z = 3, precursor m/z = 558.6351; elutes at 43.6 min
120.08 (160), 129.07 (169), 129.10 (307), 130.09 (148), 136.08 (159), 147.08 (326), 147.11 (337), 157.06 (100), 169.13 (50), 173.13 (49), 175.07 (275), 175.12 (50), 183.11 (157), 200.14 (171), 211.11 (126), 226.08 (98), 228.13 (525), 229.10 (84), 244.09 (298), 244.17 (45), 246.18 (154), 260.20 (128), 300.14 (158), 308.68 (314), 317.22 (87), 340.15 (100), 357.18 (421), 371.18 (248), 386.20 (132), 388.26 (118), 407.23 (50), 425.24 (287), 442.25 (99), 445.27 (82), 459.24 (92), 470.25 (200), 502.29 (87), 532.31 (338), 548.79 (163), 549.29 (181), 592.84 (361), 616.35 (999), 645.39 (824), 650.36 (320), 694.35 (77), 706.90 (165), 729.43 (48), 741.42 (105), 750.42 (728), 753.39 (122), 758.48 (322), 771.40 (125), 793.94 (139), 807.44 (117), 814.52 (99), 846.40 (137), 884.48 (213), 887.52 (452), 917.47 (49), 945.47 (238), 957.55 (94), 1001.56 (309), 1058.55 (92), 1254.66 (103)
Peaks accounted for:
* 129.10 = y1-18
* 130.09 = y1-17
* 147.08 = a2
* 147.11 = y1
* 157.06 = b2-18
* 175.07 = b2
* 229.10 = PM internal
* 244.09 = b3-18
* 246.18 = y2
* 300.14 = PMA internal
* 308.68 = y6^2+
* 317.22 = y3
* 357.18 = b4-18
* 371.18 = PMAA internal
* 388.26 = y4
* 592.84 = y11^2+
* 616.35 = y6
* 650.36 = y12^2+
* 706.90 = y13^2+
* 729.43 = y7
* 741.42 = y14-18^2+
* 750.42 = y14^2+
* 793.94 = y15^2+
* 846.40 = b8
* 917.47 = a9
* 945.47 = b9
* 957.55 = y9
* 1058.55 = b10
Best hit: SSSLDAREVIPMAAVK
Certainty: firm, 99%
Molecular formula: C71H124N20O24S
Intensity explained: 51%
Backbone bonds with an ion: 13 of 15
Order not fixed by the main ion series: A6-R7, P11-M12

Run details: The sample originates from Homo sapiens. Fragmentation used: HCD.